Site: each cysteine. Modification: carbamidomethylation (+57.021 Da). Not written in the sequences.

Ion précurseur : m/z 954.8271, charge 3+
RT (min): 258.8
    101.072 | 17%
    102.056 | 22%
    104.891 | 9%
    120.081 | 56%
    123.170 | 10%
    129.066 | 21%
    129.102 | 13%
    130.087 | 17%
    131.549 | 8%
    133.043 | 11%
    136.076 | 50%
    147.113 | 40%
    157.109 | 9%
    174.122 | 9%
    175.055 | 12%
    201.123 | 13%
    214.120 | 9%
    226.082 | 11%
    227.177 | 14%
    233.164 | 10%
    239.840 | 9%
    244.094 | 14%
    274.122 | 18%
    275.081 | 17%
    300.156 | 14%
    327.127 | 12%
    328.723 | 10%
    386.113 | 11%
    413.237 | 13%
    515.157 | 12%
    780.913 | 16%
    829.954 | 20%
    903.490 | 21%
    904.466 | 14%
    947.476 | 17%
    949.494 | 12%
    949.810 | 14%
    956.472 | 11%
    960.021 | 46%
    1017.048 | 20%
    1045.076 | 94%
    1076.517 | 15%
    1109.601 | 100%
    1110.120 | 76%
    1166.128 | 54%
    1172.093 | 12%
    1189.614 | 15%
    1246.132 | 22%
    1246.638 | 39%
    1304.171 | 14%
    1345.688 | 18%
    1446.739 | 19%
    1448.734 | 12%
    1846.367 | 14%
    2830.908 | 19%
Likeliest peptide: GAENCLEGLIFVITGVLESIERDEAK
Estimated confidence: secure
Not ruled out: none close
Modifications: only the fixed ones
Formula: C124H204N32O43S
Calculated mass: 2861.4481 Da
Mass error: +4.0 ppm
Intensity explained: 62%
Backbone bonds with an ion: 13 of 25
Source protein: Replication factor C subunit 1 (RFC1, P35251)
Location: 402-427
Organism: Homo sapiens
Measured neutral mass: 2861.459 Da
Order not fixed by the main ion series: G1-A2, E3-C5, G8-L9, V12-I13, G15-V16, S19-A25
Identified fragments: 1109.60 is y(20) 2+ | 1045.08 is y(19) 2+ | 120.08 is imm F | 1166.13 is y(21) 2+ | 960.02 is y(17) 2+ | 147.11 is y(1) | 102.06 is imm E | 129.07 is b(2) | 903.49 is y(16) 2+ | 829.95 is y(15) 2+ | 1446.74 is y(13) | 1345.69 is y(12) | 274.12 is CL internal | 275.08 is NC internal | 101.07 is a(2) | 130.09 is y(1)-NH3 | 947.48 is y(8) | 1076.52 is y(9) | 1189.61 is y(10) | 244.09 is EN internal | 300.16 is LEG internal | 227.18 is LI internal | 129.10 is y(1)-H2O | 413.24 is LEGL internal | 201.12 is y(2)-NH3 | 515.16 is b(5)-NH3 | 226.08 is EN-H2O internal | 133.04 is imm C(cam)

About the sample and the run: The sample was sourced from Homo sapiens. Sample conditions: material: cell line; strain: TOV112DR. Digestion: trypsin. Precursor fragmentation: HCD.